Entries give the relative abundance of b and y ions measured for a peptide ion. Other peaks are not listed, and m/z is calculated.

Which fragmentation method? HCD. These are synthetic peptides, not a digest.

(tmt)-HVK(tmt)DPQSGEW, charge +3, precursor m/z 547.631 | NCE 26
205.097[220] <y1+>, 334.140[10] <y2+>, 367.229[30] <b1+>, 412.281[50] <b3++>, 466.298[10] <b2+>
469.795[460] <b4++>, 478.193[20] <y4+>, 518.321[20] <b5++>, 582.351[260] <b6++>, 625.867[120] <b7++>
654.377[230] <b8++>, 703.305[70] <y6+>, 718.899[1000] <b9++>, 938.582[20] <b4+>

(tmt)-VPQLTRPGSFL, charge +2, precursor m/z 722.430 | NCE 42
132.102[10] <y1+>, 279.170[50] <y2+>, 329.239[1000] <b1+>, 366.202[10] <y3+>, 426.291[10] <b2+>
462.795[40] <b6++>, 520.277[200] <y5+>, 554.350[150] <b3+>, 667.434[60] <b4+>, 676.378[30] <y6+>
768.482[40] <b5+>, 777.425[50] <y7+>, 890.509[60] <y8+>, 1018.568[50] <y9+>, 1115.621[540] <y10+>

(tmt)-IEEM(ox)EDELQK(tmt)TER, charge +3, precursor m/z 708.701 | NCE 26
175.119[400] <y1+>, 502.309[200] <y6++>, 566.830[1000] <y7++>, 624.343[200] <y8++>, 975.493[400] <b12++>
992.444[200] <b6+>

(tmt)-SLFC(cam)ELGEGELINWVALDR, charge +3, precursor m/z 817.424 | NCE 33
175.119[400] <y1+>, 290.146[130] <y2+>, 317.202[50] <b1+>, 403.230[120] <y3+>, 430.286[140] <b2+>
474.267[440] <y4+>, 573.336[330] <y5+>, 577.355[360] <b3+>, 737.385[250] <b4+>, 759.415[280] <y6+>
857.444[50] <y15++>, 866.428[1000] <b5+>, 873.458[730] <y7+>, 979.512[550] <b6+>, 986.542[570] <y8+>
1036.533[270] <b7+>, 1099.626[280] <y9+>, 1165.576[250] <b8+>, 1222.598[110] <b9+>, 1228.668[80] <y10+>
1285.690[240] <y11+>, 1351.640[290] <b10+>, 1414.733[50] <y12+>, 1464.724[110] <b11+>, 1471.754[120] <y13+>

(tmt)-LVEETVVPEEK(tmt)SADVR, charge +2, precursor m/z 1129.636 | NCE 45
175.119[390] <y1+>, 274.187[1000] <y2+>, 343.254[750] <b1+>, 389.214[20] <y3+>, 442.323[300] <b2+>
547.283[20] <y5+>, 571.365[290] <b3+>, 700.408[320] <b4+>, 801.456[280] <b5+>, 856.498[20] <b11++>
900.524[90] <b6+>, 904.541[60] <y6+>, 999.592[40] <b7+>, 1033.584[40] <y7+>, 1259.679[60] <y9+>

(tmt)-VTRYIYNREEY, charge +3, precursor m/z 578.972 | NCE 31
182.081[661] <y1+>, 293.697[1000] <b3++>, 329.239[196] <b1+>, 375.229[232] <b4++>, 430.286[143] <b2+>
431.771[268] <b5++>, 437.190[54] <y6++>, 513.303[196] <b6++>, 570.324[518] <b7++>, 596.267[54] <y4+>
703.839[196] <y10++>, 710.310[393] <y5+>, 873.374[678] <y6+>, 986.458[214] <y7+>, 1149.521[214] <y8+>

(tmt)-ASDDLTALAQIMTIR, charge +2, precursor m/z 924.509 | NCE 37
175.119[580] <y1+>, 288.203[70] <y2+>, 301.207[390] <b1+>, 388.239[120] <b2+>, 389.251[100] <y3+>
503.266[650] <b3+>, 520.291[90] <y4+>, 618.293[1000] <b4+>, 633.375[70] <y5+>, 731.377[220] <b5+>
761.434[90] <y6+>, 903.462[640] <b7+>, 945.555[150] <y8+>, 1016.546[490] <b8+>, 1087.583[240] <b9+>
1117.640[250] <y10+>, 1215.642[220] <b10+>, 1230.724[560] <y11+>, 1328.726[100] <b11+>, 1345.751[320] <y12+>
1459.766[30] <b12+>, 1460.778[130] <y13+>, 1547.810[170] <y14+>

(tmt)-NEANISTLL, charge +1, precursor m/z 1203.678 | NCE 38
344.213[210] <b1+>, 473.256[580] <b2+>, 544.293[440] <b3+>, 658.336[1000] <b4+>, 771.420[230] <b5+>
858.452[150] <b6+>, 959.500[90] <b7+>

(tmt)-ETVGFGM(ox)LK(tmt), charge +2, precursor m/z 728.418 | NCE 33
359.213[1000] <b1+>, 376.276[770] <y1+>, 460.260[760] <b2+>, 489.360[300] <y2+>, 559.329[720] <b3+>
616.350[450] <b4+>, 636.395[50] <y3+>, 693.417[270] <y4+>, 763.419[380] <b5+>, 820.440[210] <b6+>
840.485[80] <y5+>, 897.507[330] <y6+>, 967.476[70] <b7+>, 996.575[90] <y7+>, 1080.560[80] <b8+>
1097.623[130] <y8+>

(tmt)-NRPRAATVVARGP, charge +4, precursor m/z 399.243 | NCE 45
116.071[470] <y1+>, 173.092[710] <y2+>, 250.661[140] <b2++>, 251.828[210] <b4+++>, 275.507[60] <b5+++>
299.187[50] <b3++>, 329.193[120] <y3+>, 332.868[40] <b7+++>, 344.213[120] <b1+>, 377.238[80] <b4++>
400.230[1000] <y4+>, 412.756[110] <b5++>, 448.275[100] <b6++>, 498.799[90] <b7++>, 499.299[780] <y5+>
500.314[190] <b2+>, 548.333[60] <b8++>, 598.367[170] <y6+>, 699.415[40] <y7+>

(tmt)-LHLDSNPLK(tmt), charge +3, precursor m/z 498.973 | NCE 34
240.660[180] <b2++>, 293.710[620] <y3++>, 297.202[100] <b3++>, 343.254[130] <b1+>, 354.716[840] <b4++>
376.276[810] <y1+>, 398.232[270] <b5++>, 455.253[290] <b6++>, 480.313[560] <b2+>, 489.360[550] <y2+>
503.780[90] <b7++>, 586.413[1000] <y3+>, 593.397[90] <b3+>, 700.456[60] <y4+>, 708.424[180] <b4+>
787.488[70] <y5+>, 795.456[50] <b5+>, 902.514[40] <y6+>, 909.499[190] <b6+>